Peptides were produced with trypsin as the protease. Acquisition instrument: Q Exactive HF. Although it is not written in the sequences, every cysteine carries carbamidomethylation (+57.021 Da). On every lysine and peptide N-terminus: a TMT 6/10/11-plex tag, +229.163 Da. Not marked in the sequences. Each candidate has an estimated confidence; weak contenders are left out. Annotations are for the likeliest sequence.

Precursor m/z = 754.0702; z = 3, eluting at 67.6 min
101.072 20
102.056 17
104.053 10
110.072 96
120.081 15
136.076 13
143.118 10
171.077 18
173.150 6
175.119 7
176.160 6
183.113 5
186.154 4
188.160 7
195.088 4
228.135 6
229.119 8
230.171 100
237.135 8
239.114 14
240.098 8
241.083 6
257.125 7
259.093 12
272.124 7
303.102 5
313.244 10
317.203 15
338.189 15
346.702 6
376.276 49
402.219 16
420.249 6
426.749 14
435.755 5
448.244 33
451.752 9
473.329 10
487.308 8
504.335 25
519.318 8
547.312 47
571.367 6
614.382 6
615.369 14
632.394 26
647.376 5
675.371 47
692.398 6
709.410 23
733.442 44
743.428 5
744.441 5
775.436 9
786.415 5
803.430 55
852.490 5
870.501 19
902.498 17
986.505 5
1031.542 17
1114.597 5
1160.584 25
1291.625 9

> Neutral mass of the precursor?
The value is 2259.189 Da, the product of (m/z − 1.00728) and 3.

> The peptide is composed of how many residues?
Its length is 15 residues.

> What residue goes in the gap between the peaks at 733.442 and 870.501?
The spacing comes out at 137.059. That corresponds to histidine (H), residue mass 137.059.

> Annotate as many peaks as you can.
376.276 y1+, 504.335 y2+, 632.394 y3+, 733.442 y4+, 870.501 y5+, 435.755 y5++, 317.203 b1+, 448.244 b2+, 547.312 b3+, 675.371 b4+, 803.430 b5+, 902.498 b6+, 1031.542 b7+, 1160.584 b8+, 1291.625 b9+, 487.308 y2-NH3+, 614.382 y3-H2O+, 615.369 y3-NH3+, 852.490 y5-H2O+, 426.749 y5-H2O++, 420.249 a2+, 519.318 a3+, 647.376 a4+, 775.436 a5+, 228.135 internal-VQ, 229.119 internal-VE, 237.135 internal-VH, 239.114 internal-HT, 241.083 internal-EE-H2O, 257.125 internal-QQ, 259.093 internal-EE, 101.072 Imm-Q, 102.056 Imm-E, 104.053 Imm-M, 110.072 Imm-H, 230.171 intact tag

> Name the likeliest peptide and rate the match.
- SMVQQVEEMVHTQQK 0.99